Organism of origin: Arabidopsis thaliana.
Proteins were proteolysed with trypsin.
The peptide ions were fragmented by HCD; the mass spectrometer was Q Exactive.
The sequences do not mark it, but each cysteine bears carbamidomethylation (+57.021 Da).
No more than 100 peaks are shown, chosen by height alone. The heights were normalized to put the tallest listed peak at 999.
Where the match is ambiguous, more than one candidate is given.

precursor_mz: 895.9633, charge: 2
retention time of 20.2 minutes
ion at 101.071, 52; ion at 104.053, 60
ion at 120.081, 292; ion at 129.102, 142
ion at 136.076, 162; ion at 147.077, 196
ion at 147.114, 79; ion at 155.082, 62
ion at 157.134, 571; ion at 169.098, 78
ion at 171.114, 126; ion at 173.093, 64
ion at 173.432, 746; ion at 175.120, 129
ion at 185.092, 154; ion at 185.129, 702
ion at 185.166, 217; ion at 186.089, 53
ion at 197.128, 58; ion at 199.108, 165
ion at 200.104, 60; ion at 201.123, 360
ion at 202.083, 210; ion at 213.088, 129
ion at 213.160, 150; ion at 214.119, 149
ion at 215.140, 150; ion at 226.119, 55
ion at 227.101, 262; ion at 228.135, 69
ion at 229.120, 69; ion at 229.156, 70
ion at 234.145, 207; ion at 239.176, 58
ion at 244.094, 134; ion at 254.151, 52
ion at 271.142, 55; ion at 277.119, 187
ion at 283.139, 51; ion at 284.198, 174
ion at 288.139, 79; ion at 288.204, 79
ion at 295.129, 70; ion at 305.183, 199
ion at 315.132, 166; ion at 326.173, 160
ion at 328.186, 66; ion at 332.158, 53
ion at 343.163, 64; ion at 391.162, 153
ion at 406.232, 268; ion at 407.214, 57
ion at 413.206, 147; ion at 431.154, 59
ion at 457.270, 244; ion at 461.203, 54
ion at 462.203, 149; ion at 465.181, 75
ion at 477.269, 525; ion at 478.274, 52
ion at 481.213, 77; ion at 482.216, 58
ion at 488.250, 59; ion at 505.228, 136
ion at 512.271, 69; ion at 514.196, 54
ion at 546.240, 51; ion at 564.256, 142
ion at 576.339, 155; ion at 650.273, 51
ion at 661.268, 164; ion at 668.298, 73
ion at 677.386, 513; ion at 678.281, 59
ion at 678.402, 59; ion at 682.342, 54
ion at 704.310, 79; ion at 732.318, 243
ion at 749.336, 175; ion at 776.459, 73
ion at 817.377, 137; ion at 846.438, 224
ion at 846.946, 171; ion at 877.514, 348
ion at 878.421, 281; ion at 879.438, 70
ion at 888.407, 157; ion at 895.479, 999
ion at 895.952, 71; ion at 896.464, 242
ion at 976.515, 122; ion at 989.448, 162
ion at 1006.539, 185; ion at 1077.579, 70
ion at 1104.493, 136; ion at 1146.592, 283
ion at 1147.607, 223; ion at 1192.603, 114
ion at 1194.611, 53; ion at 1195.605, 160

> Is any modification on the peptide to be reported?
No, nothing to report.

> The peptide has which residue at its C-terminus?
The residue is lysine (K).

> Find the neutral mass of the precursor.
1789.912 Da, from (m/z − 1.00728) × 2.

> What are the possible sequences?
  ALVNSNDAETVTVATASK | 99%

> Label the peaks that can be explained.
129.102 y1-H2O, 147.114 y1, 157.134 a2, 185.129 b2, 234.145 y2, 284.198 b3, 305.183 y3, 406.232 y4, 431.154 internal-NSND, 477.269 y5, 478.274 y5 isotope, 576.339 y6, 677.386 y7, 776.459 y8, 877.514 y9, 1006.539 y10, 1077.579 y11, 1192.603 y12

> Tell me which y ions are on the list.
y1, y2, y3, y4, y5, y6, y7, y8, y9, y10, y11 and y12.

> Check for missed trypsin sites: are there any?
None present.

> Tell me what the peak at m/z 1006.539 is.
m/z 1006.539: y10, the last 10 residues (ETVTVATASK), charge 1+.

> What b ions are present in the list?
b2 and b3.